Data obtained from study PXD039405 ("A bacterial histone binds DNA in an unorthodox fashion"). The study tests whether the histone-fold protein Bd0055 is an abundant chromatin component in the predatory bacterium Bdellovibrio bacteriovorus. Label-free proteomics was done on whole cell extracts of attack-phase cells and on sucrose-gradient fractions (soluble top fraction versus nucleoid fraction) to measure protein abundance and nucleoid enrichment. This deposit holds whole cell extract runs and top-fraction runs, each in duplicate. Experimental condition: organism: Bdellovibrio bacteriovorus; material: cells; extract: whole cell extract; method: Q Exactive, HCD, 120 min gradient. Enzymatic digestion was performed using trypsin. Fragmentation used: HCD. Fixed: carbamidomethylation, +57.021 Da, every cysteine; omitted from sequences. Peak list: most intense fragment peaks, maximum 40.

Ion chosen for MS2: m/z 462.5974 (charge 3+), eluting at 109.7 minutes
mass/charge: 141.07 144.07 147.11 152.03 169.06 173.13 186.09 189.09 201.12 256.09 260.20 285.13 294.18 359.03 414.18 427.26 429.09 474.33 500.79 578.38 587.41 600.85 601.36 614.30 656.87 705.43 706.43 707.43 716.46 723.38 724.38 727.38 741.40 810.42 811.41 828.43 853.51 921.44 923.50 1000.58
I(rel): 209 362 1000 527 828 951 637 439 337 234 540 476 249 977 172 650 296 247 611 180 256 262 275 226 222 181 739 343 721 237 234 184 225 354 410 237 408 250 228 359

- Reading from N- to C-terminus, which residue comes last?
  K = lysine.

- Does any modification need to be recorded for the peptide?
  No, none to report.

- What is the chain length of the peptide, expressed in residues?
  Residues: 12.

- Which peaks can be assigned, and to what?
  y_1 147.11, SI-CO internal 173.13, b_2-NH3 169.06, y_6 716.46, y_7++ 427.26, b_2 186.09, y_8++ 500.79, y_2 260.20, FH internal 285.13, y_7 853.51, y_8 1000.58, SI internal 201.12, y_10++ isotope 601.36, y_10++ 600.85, y_5 587.41, y_4 474.33, b_3-NH3 256.09, FHE internal 414.18

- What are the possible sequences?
  GQSIFHELTLLK
Confidence in the match: 0.99

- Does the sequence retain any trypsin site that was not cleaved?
  Count: 0.